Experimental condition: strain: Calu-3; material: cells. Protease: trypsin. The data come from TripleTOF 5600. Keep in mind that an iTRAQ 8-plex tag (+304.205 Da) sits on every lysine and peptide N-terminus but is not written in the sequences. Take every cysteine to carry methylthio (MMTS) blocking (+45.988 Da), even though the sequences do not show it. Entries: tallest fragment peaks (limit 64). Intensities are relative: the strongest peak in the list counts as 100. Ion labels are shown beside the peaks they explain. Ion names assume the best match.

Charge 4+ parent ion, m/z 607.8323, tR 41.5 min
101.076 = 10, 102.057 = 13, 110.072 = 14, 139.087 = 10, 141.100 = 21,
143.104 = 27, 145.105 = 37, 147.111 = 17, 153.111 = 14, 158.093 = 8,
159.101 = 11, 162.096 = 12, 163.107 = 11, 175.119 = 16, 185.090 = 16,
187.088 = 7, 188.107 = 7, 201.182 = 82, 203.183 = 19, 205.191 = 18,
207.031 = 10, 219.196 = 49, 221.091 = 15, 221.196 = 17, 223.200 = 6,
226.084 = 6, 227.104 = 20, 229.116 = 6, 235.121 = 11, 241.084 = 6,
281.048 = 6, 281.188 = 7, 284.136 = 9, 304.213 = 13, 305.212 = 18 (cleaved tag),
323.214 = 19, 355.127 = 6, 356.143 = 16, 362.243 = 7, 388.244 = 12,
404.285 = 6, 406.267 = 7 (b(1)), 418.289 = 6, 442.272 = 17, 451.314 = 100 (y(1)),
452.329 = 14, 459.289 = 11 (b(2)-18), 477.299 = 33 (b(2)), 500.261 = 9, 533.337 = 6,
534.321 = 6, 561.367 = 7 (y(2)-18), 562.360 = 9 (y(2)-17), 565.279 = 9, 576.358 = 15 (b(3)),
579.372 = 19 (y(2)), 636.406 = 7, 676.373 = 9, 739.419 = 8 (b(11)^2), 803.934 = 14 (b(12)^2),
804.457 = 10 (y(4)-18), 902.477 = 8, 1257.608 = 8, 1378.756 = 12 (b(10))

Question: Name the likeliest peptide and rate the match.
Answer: TAVSSELRTEVEENQK
Chance of being right: 0.99
Lower-ranked matches: -

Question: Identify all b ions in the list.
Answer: b1, b2, b3, b10, b11 and b12.

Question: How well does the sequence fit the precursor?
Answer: The error is -2.7 ppm, given a calculated m/z of 607.8339.